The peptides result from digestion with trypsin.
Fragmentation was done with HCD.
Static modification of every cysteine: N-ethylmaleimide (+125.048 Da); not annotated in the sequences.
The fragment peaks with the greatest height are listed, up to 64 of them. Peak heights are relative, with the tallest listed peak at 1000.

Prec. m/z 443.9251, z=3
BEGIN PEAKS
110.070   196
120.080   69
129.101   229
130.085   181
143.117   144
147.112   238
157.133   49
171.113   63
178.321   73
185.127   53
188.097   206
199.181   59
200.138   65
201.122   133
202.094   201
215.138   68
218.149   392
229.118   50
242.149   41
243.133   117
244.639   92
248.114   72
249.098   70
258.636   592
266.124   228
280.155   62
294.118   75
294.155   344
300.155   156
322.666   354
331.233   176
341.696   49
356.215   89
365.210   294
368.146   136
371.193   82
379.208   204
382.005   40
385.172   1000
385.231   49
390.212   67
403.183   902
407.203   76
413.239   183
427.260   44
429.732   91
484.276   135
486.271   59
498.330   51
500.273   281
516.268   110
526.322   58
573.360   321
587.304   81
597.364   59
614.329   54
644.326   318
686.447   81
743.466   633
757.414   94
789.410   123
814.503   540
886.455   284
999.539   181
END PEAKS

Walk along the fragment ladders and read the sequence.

The 3+ precursor at m/z 443.9251 corresponds to a neutral mass of 1328.753 Da.

y ladder from the C-terminus, baseline water + proton = 19.018:
y1 147.112: +128.094 = K
y2 218.149: +71.037 = A
y3 331.233: +113.084 = L/I
y5 573.360: +242.127 = possibly E + L/I, or K + N (order not shown)
y6 686.447: +113.087 = L/I
y7 743.466: +57.019 = G
y8 814.503: +71.037 = A
Between the last y ion and the whole peptide (MH+): 515.26 = an unread stretch

b series from the N-terminal end, starting value H+ (1.007):
b2 266.124: +265.117 = possibly H + Q (order not shown)
b3 403.183: +137.059 = H
b4 516.268: +113.085 = L/I
b5 587.304: +71.036 = A
b6 644.326: +57.022 = G
b7 757.414: +113.088 = L/I
b8 886.455: +129.041 = E
b9 999.539: +113.084 = L/I
Remainder from the last b ion to MH+ minus water: 312.21 = tentatively R + R

What the steps support is <gap 265.117>HLAGLELLAK; they leave the rest open. Read L as L or I.

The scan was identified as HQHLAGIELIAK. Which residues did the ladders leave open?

Gap 265.117 -> HQ (265.117)
Total: 1328.756 Da calculated, 1328.753 Da from the precursor.

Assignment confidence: almost certain, 99%
What each peak is:
385.17 b3-H2O+
403.18 b3+
743.47 y7+
258.64 b4++
814.50 y8+
218.15 y2+
322.67 b6++
294.16 b5++
573.36 y5+
644.33 b6+
886.46 b8+
500.27 b9++
147.11 y1+
129.10 y1-H2O+
266.12 b2+
379.21 b7++
202.09 b3++
110.07 imm(H)
413.24 internal GIEL
130.09 y1-NH3+
999.54 b9+
331.23 y3+
300.16 internal GIE
143.12 internal GI-CO
201.12 y2-NH3+
243.13 internal IE
516.27 b4+
757.41 b7+
356.22 internal IEL
371.19 internal AGIE
686.45 y6+
587.30 b5+
248.11 b2-H2O+
249.10 b2-NH3+
215.14 internal IE-CO
200.14 y2-H2O+
171.11 internal GI
185.13 internal LA
157.13 internal LA-CO
242.15 internal LAG